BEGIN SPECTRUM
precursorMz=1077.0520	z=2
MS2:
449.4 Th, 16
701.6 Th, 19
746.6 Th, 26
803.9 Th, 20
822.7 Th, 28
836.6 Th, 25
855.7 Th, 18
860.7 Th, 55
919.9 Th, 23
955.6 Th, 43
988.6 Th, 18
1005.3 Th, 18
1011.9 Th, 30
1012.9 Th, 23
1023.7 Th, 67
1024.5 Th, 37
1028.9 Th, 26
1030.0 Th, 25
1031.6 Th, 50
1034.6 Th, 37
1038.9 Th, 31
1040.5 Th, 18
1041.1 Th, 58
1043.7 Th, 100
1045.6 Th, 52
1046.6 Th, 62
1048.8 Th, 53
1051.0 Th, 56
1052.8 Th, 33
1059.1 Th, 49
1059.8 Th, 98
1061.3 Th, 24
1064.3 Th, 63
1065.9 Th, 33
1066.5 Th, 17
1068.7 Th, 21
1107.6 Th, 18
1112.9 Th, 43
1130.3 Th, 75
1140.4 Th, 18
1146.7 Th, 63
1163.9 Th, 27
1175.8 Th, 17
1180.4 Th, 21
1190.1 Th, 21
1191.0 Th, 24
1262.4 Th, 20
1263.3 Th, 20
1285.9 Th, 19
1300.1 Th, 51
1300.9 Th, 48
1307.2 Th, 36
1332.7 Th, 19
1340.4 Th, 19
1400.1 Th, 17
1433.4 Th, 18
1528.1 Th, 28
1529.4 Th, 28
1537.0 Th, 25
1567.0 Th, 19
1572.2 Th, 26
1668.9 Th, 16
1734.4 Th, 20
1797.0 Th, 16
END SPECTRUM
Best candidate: EPLGASAEVYLYGGQVVSWK
ID confidence: 90%
Modifications: none | Molecular formula: C100H149N23O30 | Calculated monoisotopic mass: 2152.0841 Da | Intensity explained: 15% | Bond coverage: 5 of 19 | Protein: glucose-6-phosphate 1-epimerase (SELMODRAFT_135984, D8SVX7) | Protein positions: 23-42 | Precursor neutral mass: 2152.089 Da | Stretches of unproven order: E1-A7, E8-V9, Y10-L11, Q15-K20
Identified fragments: 746.6 = y6+ | 836.6 = b9-H2O+ | 860.7 = y8+ | 1023.7 = y9+ | 1300.1 = y11+ | 1300.9 = y11+ 13C | 1528.1 = y13+ | 1797.0 = y17-NH3+

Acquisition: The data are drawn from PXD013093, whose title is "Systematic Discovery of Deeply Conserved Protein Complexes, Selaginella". Species: Selaginella moellendorffii. Conditions of this sample: run type: fraction series; material: green tissue; extract: native protein extract, size exclusion chromatography; fraction: SEC fraction 40. Digest: trypsin. Mass spectrometer: Orbitrap Fusion Lumos. Fragment masses are of low resolution, good to about 0.5 m/z.